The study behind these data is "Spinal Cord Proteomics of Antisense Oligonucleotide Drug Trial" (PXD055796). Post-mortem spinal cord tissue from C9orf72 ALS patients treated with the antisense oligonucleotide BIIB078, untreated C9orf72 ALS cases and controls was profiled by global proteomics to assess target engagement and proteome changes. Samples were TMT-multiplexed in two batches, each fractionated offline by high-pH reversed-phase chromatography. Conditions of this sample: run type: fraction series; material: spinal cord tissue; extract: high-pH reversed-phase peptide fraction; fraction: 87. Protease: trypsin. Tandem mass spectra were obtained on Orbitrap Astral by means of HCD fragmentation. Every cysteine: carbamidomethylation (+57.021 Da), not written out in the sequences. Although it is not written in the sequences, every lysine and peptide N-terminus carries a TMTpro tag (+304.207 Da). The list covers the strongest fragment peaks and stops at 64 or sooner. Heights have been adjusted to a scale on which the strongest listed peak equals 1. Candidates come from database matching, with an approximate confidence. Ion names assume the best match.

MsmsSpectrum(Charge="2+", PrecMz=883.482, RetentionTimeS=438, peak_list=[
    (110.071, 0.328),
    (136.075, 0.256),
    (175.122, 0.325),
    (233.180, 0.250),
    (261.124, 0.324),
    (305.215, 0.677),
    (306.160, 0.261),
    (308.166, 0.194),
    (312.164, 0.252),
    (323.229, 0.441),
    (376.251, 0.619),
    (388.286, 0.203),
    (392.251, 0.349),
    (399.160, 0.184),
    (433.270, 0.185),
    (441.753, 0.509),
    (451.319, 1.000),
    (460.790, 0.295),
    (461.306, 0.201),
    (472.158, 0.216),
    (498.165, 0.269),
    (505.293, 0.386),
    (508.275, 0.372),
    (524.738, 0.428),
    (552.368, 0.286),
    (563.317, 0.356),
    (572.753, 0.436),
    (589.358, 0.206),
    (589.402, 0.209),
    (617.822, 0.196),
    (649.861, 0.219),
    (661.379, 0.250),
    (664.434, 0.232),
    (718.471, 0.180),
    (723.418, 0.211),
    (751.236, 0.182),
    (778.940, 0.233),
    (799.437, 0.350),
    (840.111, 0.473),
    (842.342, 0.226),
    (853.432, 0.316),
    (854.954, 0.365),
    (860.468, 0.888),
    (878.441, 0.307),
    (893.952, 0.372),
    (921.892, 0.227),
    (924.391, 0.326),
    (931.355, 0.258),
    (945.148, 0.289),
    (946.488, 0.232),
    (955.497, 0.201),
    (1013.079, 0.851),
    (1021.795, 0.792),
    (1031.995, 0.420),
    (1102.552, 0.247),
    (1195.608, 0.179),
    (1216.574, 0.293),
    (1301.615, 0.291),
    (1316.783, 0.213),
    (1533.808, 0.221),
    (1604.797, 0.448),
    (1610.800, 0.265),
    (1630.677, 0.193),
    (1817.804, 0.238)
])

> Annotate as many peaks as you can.
305.215: tag ion
376.251: b1
451.319: y1
505.293: b2
664.434: y3
799.437: b4
955.497: b6-H2O
1102.552: b7
1216.574: b8

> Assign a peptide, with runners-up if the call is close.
{"AEFFSSENVK": "99%"}

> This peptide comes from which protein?
C1GALT1-specific chaperone 1 (C1GALT1C1, Q96EU7), residues 97 to 106.

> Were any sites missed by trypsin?
Missed sites: 0.